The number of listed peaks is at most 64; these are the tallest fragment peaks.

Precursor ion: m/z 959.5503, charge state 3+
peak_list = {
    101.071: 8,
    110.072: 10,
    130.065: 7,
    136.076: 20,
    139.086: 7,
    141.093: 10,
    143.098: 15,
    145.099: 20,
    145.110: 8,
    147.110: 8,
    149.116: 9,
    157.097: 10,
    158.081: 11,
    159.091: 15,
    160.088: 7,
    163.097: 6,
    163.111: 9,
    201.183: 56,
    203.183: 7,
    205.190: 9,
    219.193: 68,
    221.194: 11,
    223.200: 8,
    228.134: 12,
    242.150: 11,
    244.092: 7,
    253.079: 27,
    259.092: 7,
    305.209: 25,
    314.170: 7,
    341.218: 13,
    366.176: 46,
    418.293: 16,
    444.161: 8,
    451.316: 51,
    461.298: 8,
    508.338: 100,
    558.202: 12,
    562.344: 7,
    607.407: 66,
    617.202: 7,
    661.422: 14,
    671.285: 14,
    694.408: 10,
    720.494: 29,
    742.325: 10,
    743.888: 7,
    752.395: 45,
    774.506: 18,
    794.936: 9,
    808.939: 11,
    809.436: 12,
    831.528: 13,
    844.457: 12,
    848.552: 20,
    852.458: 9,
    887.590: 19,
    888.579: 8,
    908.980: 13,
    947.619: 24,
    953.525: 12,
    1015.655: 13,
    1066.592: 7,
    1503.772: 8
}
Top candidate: VK(itraq8)EILQEEDDLAEIVQLVGK(itraq8), 99%
Mods: an iTRAQ 8-plex tag on K2 and an iTRAQ 8-plex tag on K20 | Monoisotopic mass: 2875.6368 Da | Precursor mass error: -2.7 ppm | Share of listed intensity explained: 49% | Backbone bonds with an ion: 14 of 19 | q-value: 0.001 | Taxon: Penaeus vannamei
What each peak is: y1 = 451.316 | y2 = 508.338 | y3 = 607.407 | y4 = 720.494 | y5 = 848.552 | y6 = 947.619 | b3 = 661.422 | b4 = 774.506 | b5 = 887.590 | b6 = 1015.655 | b10 = 1503.772 | b10++ = 752.395 | b11++ = 808.939 | b12++ = 844.457 | b13++ = 908.980 | y5-NH3 = 831.528 | b10-NH3++ = 743.888 | VG internal = 157.097 | VQ internal = 228.134 | LQ internal = 242.150 | EE internal = 259.092 | LAE internal = 314.170 | IVQ internal = 341.218 | imm. Q = 101.071 | b11++ M+1 = 809.436

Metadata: This sample is of Penaeus vannamei origin. Sample details: material: hepatopancreas; treatment: white spot syndrome virus infection; time: 12 h post infection. The protein sample was treated with trypsin for digestion. Instrument used: Q Exactive HF.